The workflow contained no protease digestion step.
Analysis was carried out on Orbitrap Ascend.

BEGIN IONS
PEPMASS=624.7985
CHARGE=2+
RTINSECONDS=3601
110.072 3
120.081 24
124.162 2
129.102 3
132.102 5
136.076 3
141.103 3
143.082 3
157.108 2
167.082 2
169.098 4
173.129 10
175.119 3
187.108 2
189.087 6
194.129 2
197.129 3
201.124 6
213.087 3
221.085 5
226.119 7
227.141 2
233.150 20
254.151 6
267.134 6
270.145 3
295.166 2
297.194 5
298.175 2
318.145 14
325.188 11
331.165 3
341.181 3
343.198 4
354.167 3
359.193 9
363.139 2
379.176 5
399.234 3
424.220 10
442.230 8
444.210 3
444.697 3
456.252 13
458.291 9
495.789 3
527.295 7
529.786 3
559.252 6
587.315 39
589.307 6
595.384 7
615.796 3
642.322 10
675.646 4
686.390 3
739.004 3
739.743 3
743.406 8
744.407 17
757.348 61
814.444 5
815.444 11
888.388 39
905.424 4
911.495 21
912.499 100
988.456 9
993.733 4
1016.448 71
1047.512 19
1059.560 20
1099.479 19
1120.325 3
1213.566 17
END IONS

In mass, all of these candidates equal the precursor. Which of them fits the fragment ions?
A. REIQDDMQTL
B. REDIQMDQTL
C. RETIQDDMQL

A, REIQDDMQTL.

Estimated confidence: very strong
Identified fragments:
132.102 → y1
233.150 → y2
399.234 → b3
527.295 → b4
642.322 → b5
757.348 → b6
379.176 → b6²⁺
888.388 → b7
444.697 → b7²⁺
1016.448 → b8
559.252 → b9²⁺
343.198 → y3-H2O
1099.479 → b9-H2O
988.456 → a8
615.796 → p-H2O²⁺